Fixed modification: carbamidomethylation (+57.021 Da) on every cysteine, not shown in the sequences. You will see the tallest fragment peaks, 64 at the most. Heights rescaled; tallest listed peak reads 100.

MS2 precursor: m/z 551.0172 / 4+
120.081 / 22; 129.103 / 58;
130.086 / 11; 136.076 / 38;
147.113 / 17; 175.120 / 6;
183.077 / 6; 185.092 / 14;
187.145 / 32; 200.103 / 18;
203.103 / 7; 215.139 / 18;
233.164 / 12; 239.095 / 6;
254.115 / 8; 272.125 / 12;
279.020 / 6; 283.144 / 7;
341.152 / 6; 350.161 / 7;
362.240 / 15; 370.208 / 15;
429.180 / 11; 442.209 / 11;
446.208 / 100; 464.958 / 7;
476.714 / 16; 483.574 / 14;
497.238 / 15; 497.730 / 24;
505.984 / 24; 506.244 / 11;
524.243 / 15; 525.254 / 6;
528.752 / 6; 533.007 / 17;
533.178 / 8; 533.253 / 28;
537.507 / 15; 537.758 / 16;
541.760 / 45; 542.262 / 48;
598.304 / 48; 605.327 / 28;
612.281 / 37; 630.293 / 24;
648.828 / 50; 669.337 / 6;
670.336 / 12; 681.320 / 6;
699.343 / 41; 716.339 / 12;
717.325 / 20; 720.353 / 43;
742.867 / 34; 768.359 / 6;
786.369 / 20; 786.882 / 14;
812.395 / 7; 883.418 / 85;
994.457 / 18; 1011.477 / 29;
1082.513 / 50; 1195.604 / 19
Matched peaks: b4+ (446.208); y7+ (883.418); y1-H2O+ (129.103); y11++ (648.828); y9+ (1082.513); y10++ (598.304); y9++ 13C (542.262); y9++ (541.760); y6+ (720.353); Imm-Y (136.076); b6-H2O+ (612.281); y13++ (742.867); int. TL-CO (187.145); y8+ (1011.477); y5+ (605.327); b6+ (630.293); y8-NH3++ (497.730); b7+ (717.325); y10+ (1195.604); int. TL (215.139); int. AQ (200.103); y8-NH3+ (994.457); y1+ (147.113); y8-H2O++ (497.238); y3+ (362.240); int. PS (185.092); int. PSS (272.125); b4-NH3+ (429.180); y1-NH3+ (130.086); y7++ (442.209); y8++ (506.244); int. PSS-H2O (254.115); int. TT (203.103); b7-H2O++ (350.161); b5-H2O+ (525.254)
Ranking:
1. KMDAPSSSTTLAQYDNESKK - high
Calculated mass: 2200.0318 Da; Error: +3.6 ppm; Share of listed intensity explained: 73%; Backbone bonds with an ion: 12 of 19; Protein match: Cytoplasmic tyrosine-protein kinase BMX (BMX, P51813); Position in protein: 181-200; Species: Homo sapiens

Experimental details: Organism of origin: Homo sapiens. Peptides were fragmented with HCD.